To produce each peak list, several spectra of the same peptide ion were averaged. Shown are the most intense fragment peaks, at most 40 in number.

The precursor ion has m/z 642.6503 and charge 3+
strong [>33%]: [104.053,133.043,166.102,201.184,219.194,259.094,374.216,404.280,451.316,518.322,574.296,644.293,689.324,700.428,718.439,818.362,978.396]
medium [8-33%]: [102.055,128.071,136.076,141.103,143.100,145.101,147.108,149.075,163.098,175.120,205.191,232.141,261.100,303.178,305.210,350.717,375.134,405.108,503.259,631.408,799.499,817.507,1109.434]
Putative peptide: [+304.2054]-VGGLSVMC[+57.0215]EDAEAAGR
Posterior probability: 0.99
Modifications: an iTRAQ 8-plex tag on the N-terminus and carbamidomethylation on C8
Intensity explained: 58%
Protein match: Aromatic-amino-acid aminotransferase (tyrB, P04693)
Residues: 256-271
Species: Escherichia coli
Residues the ladder does not order: none
Ions assigned: 175.120 [y1], 232.141 [y2], 303.178 [y3], 374.216 [y4], 503.259 [y5], 574.296 [y6], 689.324 [y7], 818.362 [y8], 978.396 [y9], 1109.434 [y10], 404.280 [b1], 518.322 [b3], 631.408 [b4], 718.439 [b5], 817.507 [b6], 700.428 [b5-H2O], 799.499 [b6-H2O], 405.108 [int(C[+57.0215]ED)], 102.055 [Imm-E], 104.053 [Imm-M], 133.043 [Imm-C(cam)], 305.210 [whole tag]

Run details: Biological source: Escherichia coli. Precursor fragmentation: HCD.